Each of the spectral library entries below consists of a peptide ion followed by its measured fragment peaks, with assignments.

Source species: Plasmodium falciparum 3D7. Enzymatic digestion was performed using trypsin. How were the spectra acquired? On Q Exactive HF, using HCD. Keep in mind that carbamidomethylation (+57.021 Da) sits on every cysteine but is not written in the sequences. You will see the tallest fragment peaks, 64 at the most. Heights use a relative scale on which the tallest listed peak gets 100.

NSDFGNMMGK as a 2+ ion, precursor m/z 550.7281
84.045 12
84.081 40 imm K-NH3
86.097 100
86.103 5
87.056 26 a(1)
88.040 21 imm D
101.071 5
102.055 9
104.053 8 imm M
110.071 26
115.051 9
120.081 52 imm F
129.066 7
129.102 50 y(1)-H2O
130.086 18 y(1)-NH3
133.061 7
136.076 40
141.103 6
143.118 6
147.113 28 y(1)
157.061 12
157.097 7
159.077 5
167.055 5
169.133 7
172.071 6
173.129 9
174.087 15 a(2)
175.120 11
183.113 4
184.072 5 b(2)-H2O
185.056 6 b(2)-NH3
186.124 7 y(2)-H2O
187.108 9 y(2)-NH3
197.129 5
199.180 22
201.123 6
202.082 16 b(2)
204.134 19 y(2)
215.138 6
216.099 5
220.916 30
225.043 7
239.094 19
244.164 4
258.145 5
283.143 5
294.180 5
299.061 7
303.112 6 internal GNM
310.176 5
317.108 4 b(3)
335.174 15 y(3)
341.219 6
348.188 5
466.211 6 y(4)
504.103 13
583.306 5
637.277 16 y(6)
730.374 5
784.338 9 y(7)
844.428 6
899.383 7 y(8)
1002.480 6
Confidence: 99%

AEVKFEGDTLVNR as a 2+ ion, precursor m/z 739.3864
102.055 4 imm E
110.072 2
112.088 2 imm R-NH3
120.081 7 imm F
129.102 100
130.086 1
147.113 2
155.081 3
158.092 1 y(1)-NH3
173.092 16 a(2)
175.119 10 y(1)
183.149 3
201.087 44 b(2)
201.122 1
219.504 7
219.532 6
228.170 19 internal VK
228.193 1
231.149 4
233.164 5
248.161 2
249.125 2
258.160 2
261.159 2
272.133 4 y(2)-NH3
276.168 2 internal KF
289.161 4 y(2)
300.154 5 b(3)
304.166 2
359.194 2 y(6)^2
371.204 2 y(3)-NH3
375.238 2 internal VKF
387.195 2
388.230 3 y(3)
405.214 1 internal KFE
433.205 2
486.265 2
489.306 2
501.315 3 y(4)
547.326 2 a(5)
557.307 4 b(5)-H2O
575.317 7 b(5)
577.265 1
581.300 2 y(10)-NH3^2
585.340 2 y(5)-NH3
589.811 12 y(10)^2
602.361 31 y(5)
639.342 3 y(11)^2
663.300 2
703.116 1
704.361 2 b(6)
717.385 3 y(6)
757.383 2 y(7)-NH3
774.409 32 y(7)
791.393 1
885.435 5 y(8)-H2O
903.451 42 y(8)
1006.482 1
1032.509 2 y(9)-H2O
1033.494 3 y(9)-NH3
1050.520 79 y(9)
1161.581 2 y(10)-NH3
1178.615 18 y(10)
1277.684 4 y(11)
Confidence: 99%

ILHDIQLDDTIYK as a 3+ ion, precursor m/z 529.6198
110.032 25
110.072 46 imm H
114.055 20
120.081 62
127.039 22
129.102 67 y(1)-H2O
130.086 38 y(1)-NH3
136.076 72 imm Y
143.118 27
147.113 65 y(1)
155.034 13
171.113 15
175.119 16
187.144 14
197.129 22
199.181 21 a(2)
200.140 24
201.039 13
201.123 18
202.082 25
209.081 22
213.091 17
215.139 12
221.129 17
228.135 39
229.118 13
240.134 16 b(4)^2
249.159 25
251.150 24
253.093 59
282.679 16
292.165 12 y(2)-H2O
297.119 15
305.190 19
310.176 99 y(2)
312.154 14
314.099 23 internal DDT-H2O
315.130 23
327.203 19
332.109 32 internal DDT
338.189 18
360.225 23
364.234 24 b(3)
366.177 49 internal LHD
394.736 14
423.261 15 y(3)
427.181 27
445.193 26 internal LDDT
451.266 14 a(4)
473.309 17
479.261 100 b(4)
524.309 21 y(4)
564.351 15 a(5)
586.390 20
590.299 14
592.347 46 b(5)
607.319 20
609.372 16
639.336 30 y(5)
673.425 38
720.404 34 b(6)
744.463 22
754.361 56 y(6)
867.447 32 y(7)
Confidence: 99%